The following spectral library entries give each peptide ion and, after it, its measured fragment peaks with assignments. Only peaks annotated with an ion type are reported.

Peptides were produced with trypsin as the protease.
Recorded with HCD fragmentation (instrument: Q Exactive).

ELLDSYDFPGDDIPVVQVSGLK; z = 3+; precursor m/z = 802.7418
* 169.133 -> 122 <int(PV-CO)>
* 197.128 -> 104 <int(PV)>
* 201.123 -> 19 <int(LD-CO)>
* 215.138 -> 48 <a2>
* 228.134 -> 15 <int(VQ)>
* 229.118 -> 14 <int(LD)>
* 243.133 -> 48 <b2>
* 270.108 -> 48 <int(PGD)>
* 296.196 -> 26 <int(PVV)>
* 316.149 -> 13 <int(LDS)>
* 317.217 -> 23 <y3>
* 338.205 -> 21 <b3-H2O>
* 366.130 -> 20 <int(DSY)>
* 385.135 -> 365 <int(PGDD)>
* 404.250 -> 53 <y4>
* 424.254 -> 33 <int(PVVQ)>
* 453.233 -> 25 <b4-H2O>
* 463.786 -> 386 <y9²⁺>
* 481.154 -> 29 <int(DSYD)>
* 498.219 -> 55 <int(PGDDI)>
* 503.319 -> 45 <y5>
* 523.323 -> 25 <int(PVVQV)>
* 540.264 -> 35 <b5-H2O>
* 558.279 -> 16 <b5>
* 614.351 -> 19 <y6-NH3>
* 631.376 -> 85 <y6>
* 712.392 -> 43 <y14²⁺>
* 721.337 -> 20 <b6>
* 730.444 -> 244 <y7>
* 818.354 -> 37 <b7-H2O>
* 829.513 -> 88 <y8>
* 836.366 -> 69 <b7>
* 926.565 -> 999 <y9>
* 965.420 -> 65 <b8-H2O>
* 983.433 -> 152 <b8>
* 1039.654 -> 16 <y10>
* 1154.671 -> 15 <y11>
* 1326.724 -> 17 <y13>
* 1367.562 -> 85 <b12>
* 1423.787 -> 25 <y14>
* 1480.642 -> 23 <b13>
Probability correct: 99%

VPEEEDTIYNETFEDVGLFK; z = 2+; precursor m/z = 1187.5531
* 294.181 -> 235 <y2>
* 326.170 -> 111 <b3>
* 356.145 -> 202 <int(PEE)>
* 407.264 -> 64 <y3>
* 455.212 -> 144 <b4>
* 464.286 -> 405 <y4>
* 485.187 -> 250 <int(PEEE)>
* 556.261 -> 46 <a5>
* 563.354 -> 289 <y5>
* 584.255 -> 172 <b5>
* 600.213 -> 309 <int(PEEED)>
* 678.381 -> 184 <y6>
* 699.280 -> 274 <b6>
* 701.260 -> 133 <int(PEEEDT)>
* 782.318 -> 158 <b7-H2O>
* 800.328 -> 206 <b7>
* 807.424 -> 139 <y7>
* 885.417 -> 95 <a8>
* 895.402 -> 172 <b8-H2O>
* 913.413 -> 314 <b8>
* 954.491 -> 152 <y8>
* 1055.543 -> 235 <y9>
* 1058.461 -> 40 <b9-H2O>
* 1076.477 -> 99 <b9>
* 1129.007 -> 57 <y19-H2O²⁺>
* 1138.016 -> 204 <y19²⁺>
* 1178.551 -> 106 <p-H2O²⁺>
* 1179.044 -> 200 <p-NH3²⁺>
* 1184.580 -> 159 <y10>
* 1190.516 -> 41 <b10>
* 1281.601 -> 41 <y11-NH3>
* 1298.624 -> 434 <y11>
* 1319.563 -> 71 <b11>
* 1443.671 -> 37 <y12-H2O>
* 1444.668 -> 60 <y12-NH3>
* 1461.687 -> 999 <y12>
* 1574.771 -> 237 <y13>
* 1675.821 -> 195 <y14>
* 1790.846 -> 163 <y15>
* 1811.750 -> 64 <b15>
* 1919.897 -> 92 <y16>
* 2048.940 -> 55 <y17>
* 2177.985 -> 78 <y18>
Probability correct: 99%

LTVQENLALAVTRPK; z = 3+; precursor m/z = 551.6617
* 129.102 -> 118 <y1-H2O>
* 143.118 -> 90 <int(AV-CO)>
* 157.133 -> 100 <int(LA-CO)>
* 171.112 -> 67 <int(AV)>
* 173.129 -> 185 <int(TV-CO)>
* 185.128 -> 118 <int(LA)>
* 187.144 -> 527 <a2>
* 197.128 -> 232 <b2-H2O>
* 201.123 -> 433 <int(TV)>
* 215.139 -> 383 <b2>
* 228.134 -> 186 <int(VQ)>
* 244.166 -> 123 <y2>
* 258.107 -> 94 <int(QE)>
* 296.197 -> 132 <b3-H2O>
* 300.695 -> 65 <y5²⁺>
* 336.212 -> 80 <y6²⁺>
* 357.178 -> 67 <int(VQE)>
* 372.151 -> 61 <int(QEN)>
* 392.756 -> 92 <y7²⁺>
* 400.266 -> 99 <y3>
* 501.315 -> 445 <y4>
* 600.382 -> 579 <y5>
* 661.384 -> 159 <y12-H2O²⁺>
* 661.878 -> 266 <y12-NH3²⁺>
* 667.340 -> 88 <b6-H2O>
* 670.388 -> 460 <y12²⁺>
* 671.418 -> 999 <y6>
* 685.351 -> 198 <b6>
* 719.921 -> 667 <y13²⁺>
* 770.445 -> 407 <y14²⁺>
* 780.429 -> 64 <b7-H2O>
* 784.503 -> 728 <y7>
* 798.433 -> 119 <b7>
* 855.540 -> 389 <y8>
* 869.472 -> 83 <b8>
* 968.629 -> 90 <y9>
* 1082.664 -> 132 <y10>
* 1211.708 -> 141 <y11>
Probability correct: 99%

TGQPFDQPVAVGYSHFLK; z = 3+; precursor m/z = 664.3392
* 147.112 -> 97 <y1>
* 159.076 -> 487 <b2>
* 169.133 -> 187 <int(PV-CO)>
* 186.087 -> 118 <int(GQ)>
* 197.128 -> 103 <int(PV)>
* 217.133 -> 363 <int(PF-CO)>
* 245.128 -> 237 <int(PF)>
* 259.139 -> 106 <a3>
* 260.196 -> 82 <y2>
* 268.165 -> 109 <int(PVA)>
* 287.135 -> 441 <b3>
* 360.155 -> 461 <int(PFD)>
* 367.233 -> 77 <int(PVAV)>
* 391.159 -> 91 <int(FDQ)>
* 407.266 -> 112 <y3>
* 488.213 -> 667 <int(QPFD)>
* 544.321 -> 160 <y4>
* 585.264 -> 90 <int(PFDQP)>
* 609.340 -> 213 <y11²⁺>
* 631.356 -> 211 <y5>
* 684.333 -> 142 <int(PFDQPV)>
* 774.331 -> 210 <b7>
* 794.414 -> 133 <y6>
* 804.407 -> 83 <y14²⁺>
* 844.434 -> 82 <y15-NH3²⁺>
* 851.439 -> 999 <y7>
* 852.939 -> 775 <y15²⁺>
* 950.508 -> 431 <y8>
* 1021.544 -> 734 <y9>
* 1120.619 -> 145 <y10>
* 1217.665 -> 957 <y11>
* 1328.704 -> 86 <y12-NH3>
* 1460.756 -> 126 <y13>
Probability correct: 99%

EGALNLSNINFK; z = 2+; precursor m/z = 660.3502
* 102.055 -> 55 <a1>
* 120.081 -> 258 <Imm-F>
* 129.102 -> 246 <y1-H2O>
* 130.086 -> 80 <y1-NH3>
* 147.113 -> 193 <y1>
* 157.133 -> 109 <int(AL-CO)>
* 159.076 -> 49 <a2>
* 169.060 -> 100 <b2-H2O>
* 173.128 -> 47 <int(LS-CO)>
* 183.112 -> 47 <int(LS-H2O)>
* 185.128 -> 54 <int(AL)>
* 187.071 -> 306 <b2>
* 200.139 -> 102 <int(LN-CO)>
* 201.123 -> 66 <int(LS)>
* 202.082 -> 47 <int(SN)>
* 228.134 -> 329 <int(LN)>
* 240.098 -> 126 <b3-H2O>
* 242.149 -> 48 <int(GAL)>
* 258.108 -> 635 <b3>
* 294.181 -> 165 <y2>
* 299.172 -> 81 <int(ALN)>
* 341.218 -> 105 <int(LNL)>
* 343.196 -> 110 <a4>
* 353.181 -> 150 <b4-H2O>
* 371.191 -> 58 <b4>
* 391.196 -> 111 <y3-NH3>
* 408.224 -> 391 <y3>
* 428.252 -> 50 <int(LNLS)>
* 467.223 -> 135 <b5-H2O>
* 468.209 -> 219 <b5-NH3>
* 485.234 -> 72 <b5>
* 521.305 -> 109 <y4>
* 580.306 -> 166 <b6-H2O>
* 635.350 -> 263 <y5>
* 722.382 -> 999 <y6>
* 835.466 -> 481 <y7>
* 932.486 -> 162 <y8-NH3>
* 949.509 -> 758 <y8>
* 1062.593 -> 212 <y9>
Probability correct: 99%